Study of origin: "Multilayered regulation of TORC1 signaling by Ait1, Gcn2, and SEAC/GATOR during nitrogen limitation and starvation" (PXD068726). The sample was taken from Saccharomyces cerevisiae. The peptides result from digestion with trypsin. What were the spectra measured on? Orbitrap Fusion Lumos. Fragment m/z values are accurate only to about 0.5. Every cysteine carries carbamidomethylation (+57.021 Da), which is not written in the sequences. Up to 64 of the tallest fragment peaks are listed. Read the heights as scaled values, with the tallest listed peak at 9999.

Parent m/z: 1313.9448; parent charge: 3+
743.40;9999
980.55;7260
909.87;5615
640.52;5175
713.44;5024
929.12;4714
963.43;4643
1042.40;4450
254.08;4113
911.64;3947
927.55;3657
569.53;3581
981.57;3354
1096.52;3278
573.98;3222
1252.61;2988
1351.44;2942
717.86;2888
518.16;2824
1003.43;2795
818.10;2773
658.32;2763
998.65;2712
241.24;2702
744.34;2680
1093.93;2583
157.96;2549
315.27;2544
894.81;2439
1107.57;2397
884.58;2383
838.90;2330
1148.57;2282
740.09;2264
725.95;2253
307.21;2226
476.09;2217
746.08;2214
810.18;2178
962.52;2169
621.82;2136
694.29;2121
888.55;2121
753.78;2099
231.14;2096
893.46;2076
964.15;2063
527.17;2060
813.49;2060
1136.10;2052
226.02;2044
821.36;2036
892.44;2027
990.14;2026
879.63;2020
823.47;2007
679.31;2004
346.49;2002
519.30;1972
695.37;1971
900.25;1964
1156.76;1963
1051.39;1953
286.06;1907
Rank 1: QTAVTHTVAAPSSMGSNFSSIPSSAPSSGVADS[+79.9663]PQQSQR
Assignment confidence: 90%
Competing matches: none found
Chemical formula: C159H256N49O64PS | Precursor error: +9.7 ppm | Bonds covered: 5 of 38 | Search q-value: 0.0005 | Protein match: DNA ligase 1 (CDC9, P04819) | Protein positions: 87-125 | Protein's organism: Saccharomyces cerevisiae | Precursor neutral mass: 3938.813 Da
Fragment assignments: y6 at 743.40; b10 at 980.55; y14-H3PO4²⁺ at 713.44; b19-H2O²⁺ at 929.12; y8-H3PO4 at 927.55; y9 at 1096.52; y11 at 1252.61; y6+i at 744.34; y18-H3PO4²⁺ at 884.58; b10-H2O at 962.52; y7-H2O or b9-NH3 at 892.44; y19²⁺ at 990.14